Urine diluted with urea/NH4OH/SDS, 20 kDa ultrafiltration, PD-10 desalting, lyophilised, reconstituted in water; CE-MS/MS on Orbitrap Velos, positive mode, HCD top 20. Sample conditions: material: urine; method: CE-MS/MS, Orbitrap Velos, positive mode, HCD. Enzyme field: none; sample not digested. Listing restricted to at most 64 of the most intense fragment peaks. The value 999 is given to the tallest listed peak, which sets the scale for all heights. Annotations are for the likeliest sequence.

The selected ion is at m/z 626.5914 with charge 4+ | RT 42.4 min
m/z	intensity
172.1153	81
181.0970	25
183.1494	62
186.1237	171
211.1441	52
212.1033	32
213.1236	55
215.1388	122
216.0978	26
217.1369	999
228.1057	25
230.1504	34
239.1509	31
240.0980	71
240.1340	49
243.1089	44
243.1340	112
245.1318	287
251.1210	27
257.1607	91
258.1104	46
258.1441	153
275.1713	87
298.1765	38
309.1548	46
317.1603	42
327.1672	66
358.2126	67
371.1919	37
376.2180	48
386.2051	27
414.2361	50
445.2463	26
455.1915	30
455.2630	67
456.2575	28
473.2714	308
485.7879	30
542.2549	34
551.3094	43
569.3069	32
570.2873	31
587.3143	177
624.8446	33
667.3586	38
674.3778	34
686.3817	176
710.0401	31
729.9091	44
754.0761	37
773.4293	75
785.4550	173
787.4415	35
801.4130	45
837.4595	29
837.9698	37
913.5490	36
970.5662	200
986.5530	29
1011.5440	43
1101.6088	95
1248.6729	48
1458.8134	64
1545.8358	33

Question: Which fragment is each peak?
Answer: 275.1713 (y2), 376.2180 (y3), 473.2714 (y4), 587.3143 (y5), 686.3817 (y6), 785.4550 (y7), 913.5490 (y8), 970.5662 (y9), 485.7879 (y9^2+), 1101.6088 (y10), 551.3094 (y10^2+), 1248.6729 (y11), 624.8446 (y11^2+), 1458.8134 (y13), 729.9091 (y13^2+), 1545.8358 (y14), 773.4293 (y14^2+), 245.1318 (b2), 358.2126 (b3), 710.0401 (b19^3+), 257.1607 (y2-H2O), 258.1441 (y2-NH3), 455.2630 (y4-H2O), 569.3069 (y5-H2O), 570.2873 (y5-NH3), 217.1369 (a2), 183.1494 (int PL-CO), 186.1237 (int GK), 211.1441 (int PL), 212.1033 (int NP), 215.1388 (int IE-CO), 216.0978 (int NT), 230.1504 (int TK), 240.0980 (int EQ-H2O), 243.1089 (int QN), 243.1340 (int IE), 258.1104 (int EQ), 298.1765 (int SPL), 309.1548 (int PTQ-H2O), 327.1672 (int PTQ), 371.1919 (int IEQ), 414.2361 (int TKSP), 445.2463 (int SPLF)

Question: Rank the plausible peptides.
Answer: LMIEQNTKSPLFMGKVVNPTQK
Confidence: secure, 99%
Other candidates: nothing close

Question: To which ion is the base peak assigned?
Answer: The peak at m/z 217.1369 is the ion a2, which here means the first 2 residues (LM), charge 1+, minus CO.